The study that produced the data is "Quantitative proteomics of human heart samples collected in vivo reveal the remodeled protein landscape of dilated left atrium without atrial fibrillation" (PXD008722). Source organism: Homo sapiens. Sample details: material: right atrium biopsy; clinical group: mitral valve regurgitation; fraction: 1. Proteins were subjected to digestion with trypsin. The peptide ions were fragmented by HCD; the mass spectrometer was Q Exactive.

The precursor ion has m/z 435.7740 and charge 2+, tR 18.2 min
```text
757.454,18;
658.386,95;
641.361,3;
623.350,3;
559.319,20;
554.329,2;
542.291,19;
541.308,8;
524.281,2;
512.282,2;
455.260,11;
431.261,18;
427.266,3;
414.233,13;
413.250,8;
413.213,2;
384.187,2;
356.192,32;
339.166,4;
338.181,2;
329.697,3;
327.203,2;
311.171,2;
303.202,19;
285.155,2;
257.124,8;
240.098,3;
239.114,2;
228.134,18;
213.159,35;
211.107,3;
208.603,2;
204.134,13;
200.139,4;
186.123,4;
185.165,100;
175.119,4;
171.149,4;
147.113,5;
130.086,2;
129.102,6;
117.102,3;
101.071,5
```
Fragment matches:
147.11: y1
204.13: y2
303.20: y3
431.26: y4
559.32: y5
658.39: y6
329.70: y6^2
757.45: y7
213.16: b2
129.10: y1-18
130.09: y1-17
186.12: y2-18
413.25: y4-18
414.23: y4-17
542.29: y5-17
641.36: y6-17
185.17: a2
200.14: int. VQ-28
228.13: int. VQ
257.12: int. QQ
285.16: int. QVG
327.20: int. VVQ
356.19: int. VQQ
413.21: int. QQVG
455.26: int. VVQQ
101.07: imm. Q
Proposed peptide: LVVQQVGK - 0.99
Mods: none
Formula: C39H71N11O11
Matched intensity: 90%
Bond coverage: 7 of 7
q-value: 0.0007
Protein match: Obscurin (OBSCN, Q5VST9)
Taxon: Homo sapiens
Measured neutral mass: 869.533 Da
Order not shown by the fragments: none